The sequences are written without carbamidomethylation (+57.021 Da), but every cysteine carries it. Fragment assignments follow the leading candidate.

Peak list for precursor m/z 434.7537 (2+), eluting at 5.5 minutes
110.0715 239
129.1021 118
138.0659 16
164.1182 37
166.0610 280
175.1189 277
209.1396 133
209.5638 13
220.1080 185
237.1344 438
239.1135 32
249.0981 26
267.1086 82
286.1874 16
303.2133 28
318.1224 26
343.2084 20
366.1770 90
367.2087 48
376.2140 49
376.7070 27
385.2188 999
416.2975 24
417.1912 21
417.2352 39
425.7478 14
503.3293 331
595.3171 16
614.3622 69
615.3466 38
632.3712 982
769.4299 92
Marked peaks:
ion	m/z
y(1) +R	175.1189
y(2) +K	303.2133
y(3) +I	416.2975
y(4) +S	503.3293
y(5) +E	632.3712
y(6) +H	769.4299
y(6)²⁺	385.2188
b(2) +VH	237.1344
b(3) +E	366.1770
y(2)-NH3	286.1874
y(5)-H2O	614.3622
y(5)-NH3	615.3466
y(6)-H2O²⁺	376.2140
y(6)-NH3²⁺	376.7070
a(2)	209.1396
precursor-H2O²⁺	425.7478
internal HE-CO	239.1135
internal HE-H2O	249.0981
internal HE	267.1086
imm. H	110.0715
Proposed sequence: VHESIKR
Posterior probability: 0.99
Runners-up: none
Theoretical neutral mass: 867.4926 Da | Intensity explained: 83% | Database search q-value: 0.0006 | Protein: Ryanodine receptor 2 (RYR2, Q92736) | Organism: Homo sapiens | Observed mass: 867.493 Da | Residues the ladder does not order: none

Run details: organism=Homo sapiens. The sample: material: right atrium biopsy; clinical group: mitral valve regurgitation; fraction: 5. Protein cleavage by trypsin. The spectra come from Q Exactive, and fragmentation was by HCD.